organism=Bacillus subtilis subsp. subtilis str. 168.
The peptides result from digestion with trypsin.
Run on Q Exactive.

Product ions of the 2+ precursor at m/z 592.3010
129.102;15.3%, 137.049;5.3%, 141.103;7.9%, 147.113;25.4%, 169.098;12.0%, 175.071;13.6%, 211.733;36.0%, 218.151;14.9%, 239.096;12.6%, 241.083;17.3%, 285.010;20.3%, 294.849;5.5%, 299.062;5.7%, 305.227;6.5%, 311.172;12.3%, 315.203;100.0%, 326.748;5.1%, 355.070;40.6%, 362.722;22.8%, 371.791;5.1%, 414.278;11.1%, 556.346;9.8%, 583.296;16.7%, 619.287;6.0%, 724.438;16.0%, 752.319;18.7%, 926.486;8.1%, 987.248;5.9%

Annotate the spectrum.
129.102 y1-H2O | 141.103 internal-PA-CO | 147.113 y1 | 169.098 internal-PA | 218.151 y2 | 241.083 b2-NH3 | 311.172 internal-PAAA | 315.203 y3 | 362.722 y8++ | 556.346 y6 | 583.296 precursor-H2O++ | 724.438 y8 | 752.319 b8-H2O | 926.486 y10

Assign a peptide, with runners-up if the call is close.
QEDSPAAAVPAK, 99%

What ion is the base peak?
The peak at m/z 315.203 is assigned to y3, which represents the last 3 residues (PAK), charge 1+.